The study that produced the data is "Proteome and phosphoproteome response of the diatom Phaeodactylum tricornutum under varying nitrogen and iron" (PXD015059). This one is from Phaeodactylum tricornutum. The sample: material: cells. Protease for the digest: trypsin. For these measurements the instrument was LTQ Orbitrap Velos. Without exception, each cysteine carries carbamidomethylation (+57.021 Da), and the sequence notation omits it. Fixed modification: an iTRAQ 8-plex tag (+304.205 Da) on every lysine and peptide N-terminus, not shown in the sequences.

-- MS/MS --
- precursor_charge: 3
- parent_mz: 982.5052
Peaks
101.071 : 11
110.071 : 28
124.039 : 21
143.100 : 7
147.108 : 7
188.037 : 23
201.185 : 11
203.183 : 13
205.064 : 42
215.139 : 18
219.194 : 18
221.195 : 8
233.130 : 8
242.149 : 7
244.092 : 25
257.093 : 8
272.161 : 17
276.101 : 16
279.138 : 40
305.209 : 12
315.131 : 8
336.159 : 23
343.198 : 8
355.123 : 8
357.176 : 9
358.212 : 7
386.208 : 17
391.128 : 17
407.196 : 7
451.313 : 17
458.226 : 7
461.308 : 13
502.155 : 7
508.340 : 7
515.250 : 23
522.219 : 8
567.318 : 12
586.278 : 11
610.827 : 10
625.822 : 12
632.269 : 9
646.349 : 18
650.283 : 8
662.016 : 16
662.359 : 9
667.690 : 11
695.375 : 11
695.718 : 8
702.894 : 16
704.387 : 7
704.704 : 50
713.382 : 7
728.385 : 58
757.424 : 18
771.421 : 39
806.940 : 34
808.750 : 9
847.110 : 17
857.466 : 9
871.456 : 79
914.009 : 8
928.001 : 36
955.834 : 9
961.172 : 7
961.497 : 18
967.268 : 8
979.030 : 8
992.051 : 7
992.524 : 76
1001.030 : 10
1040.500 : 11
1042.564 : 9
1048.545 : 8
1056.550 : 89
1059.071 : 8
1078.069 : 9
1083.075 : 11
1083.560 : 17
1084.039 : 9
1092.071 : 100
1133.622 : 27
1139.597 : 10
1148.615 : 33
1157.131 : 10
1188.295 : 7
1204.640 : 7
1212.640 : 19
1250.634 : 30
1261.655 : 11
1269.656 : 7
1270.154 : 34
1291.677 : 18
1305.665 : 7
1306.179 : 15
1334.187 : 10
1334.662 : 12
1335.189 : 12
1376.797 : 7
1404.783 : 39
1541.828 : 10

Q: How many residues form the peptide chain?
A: The peptide is 24 residues long.

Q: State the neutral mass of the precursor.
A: From (m/z − 1.00728) × 3 we get 2944.494 Da.

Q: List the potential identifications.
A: RPLAEFDSALHAELEQALQDAGM[+15.9949]L (prob. 99%)

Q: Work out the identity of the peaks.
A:
279.138 y(2)
336.159 y(3)
407.196 y(4)
522.219 y(5)
650.283 y(6)
461.308 b(1)
1133.622 b(7)
567.318 b(7)^2
610.827 b(8)^2
1291.677 b(9)
646.349 b(9)^2
1404.783 b(10)
702.894 b(10)^2
1541.828 b(11)
771.421 b(11)^2
806.940 b(12)^2
871.456 b(13)^2
928.001 b(14)^2
992.524 b(15)^2
1056.550 b(16)^2
1092.071 b(17)^2
1148.615 b(18)^2
1212.640 b(19)^2
1270.154 b(20)^2
1305.665 b(21)^2
1334.187 b(22)^2
215.139 y(2)-CH4SO
272.161 y(3)-CH4SO
343.198 y(4)-CH4SO
458.226 y(5)-CH4SO
586.278 y(6)-CH4SO
632.269 y(6)-H2O
1083.075 b(17)-H2O^2
1083.560 b(17)-NH3^2
1139.597 b(18)-H2O^2
1261.655 b(20)-NH3^2
961.172 precursor-CH4SO^3
205.064 int. GM[+15.9949]
242.149 int. LQ
244.092 int. QD
276.101 int. AGM[+15.9949]
315.131 int. QDA
357.176 int. LQD
391.128 int. DAGM[+15.9949]
101.071 Q immonium
110.071 H immonium
305.209 tag ion

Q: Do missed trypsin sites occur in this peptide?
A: None were missed.

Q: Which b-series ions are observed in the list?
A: b1, b7, b8, b9, b10, b11, b12, b13, b14, b15, b16, b17, b18, b19, b20, b21 and b22.